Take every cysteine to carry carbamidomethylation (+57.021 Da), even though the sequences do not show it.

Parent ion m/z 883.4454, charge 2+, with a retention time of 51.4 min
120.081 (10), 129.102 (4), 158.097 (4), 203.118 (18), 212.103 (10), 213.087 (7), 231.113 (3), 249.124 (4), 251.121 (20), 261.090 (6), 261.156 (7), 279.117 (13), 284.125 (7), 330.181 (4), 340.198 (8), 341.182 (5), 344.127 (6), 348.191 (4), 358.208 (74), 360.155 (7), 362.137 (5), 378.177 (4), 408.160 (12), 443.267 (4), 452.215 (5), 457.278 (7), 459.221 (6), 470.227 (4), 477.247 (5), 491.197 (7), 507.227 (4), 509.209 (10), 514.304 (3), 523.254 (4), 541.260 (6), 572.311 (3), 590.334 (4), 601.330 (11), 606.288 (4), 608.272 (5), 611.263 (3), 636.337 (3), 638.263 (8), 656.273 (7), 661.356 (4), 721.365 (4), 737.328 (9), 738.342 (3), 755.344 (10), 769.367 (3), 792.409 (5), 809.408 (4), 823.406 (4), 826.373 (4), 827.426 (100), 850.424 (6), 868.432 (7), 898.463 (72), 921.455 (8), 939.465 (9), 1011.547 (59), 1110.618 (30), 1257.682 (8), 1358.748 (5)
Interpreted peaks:
- y2, 261.16
- y3, 358.21
- y4, 457.28
- y6, 601.33
- y8, 827.43
- y9, 898.46
- y10, 1011.55
- y11, 1110.62
- y12, 1257.68
- b2, 279.12
- b3, 408.16
- b4, 509.21
- b5, 656.27
- b6, 755.34
- b7, 868.43
- b8, 939.47
- y1-H2O, 129.10
- y3-H2O, 340.20
- y3-NH3, 341.18
- y8-H2O, 809.41
- b4-H2O, 491.20
- b5-H2O, 638.26
- b6-H2O, 737.33
- b7-H2O, 850.42
- b8-H2O, 921.46
- a2, 251.12
- PN internal, 212.10
- TF-H2O internal, 231.11
- TF internal, 249.12
- MQ[+0.9840] internal, 261.09
- PEG internal, 284.13
- TFV-H2O internal, 330.18
- MQ[+0.9840]T-H2O internal, 344.13
- TFV internal, 348.19
- MQ[+0.9840]T internal, 362.14
- PEGSV internal, 470.23
- imm F, 120.08
Sequences that fit:
1. FMQ[+0.9840]TFVLAPEGSVPNK (prob. 99%)
Modifications: deamidation on Q3
Organism: Homo sapiens

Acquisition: Source organism: Homo sapiens. Enzymatic digestion was performed using trypsin. These are HCD spectra.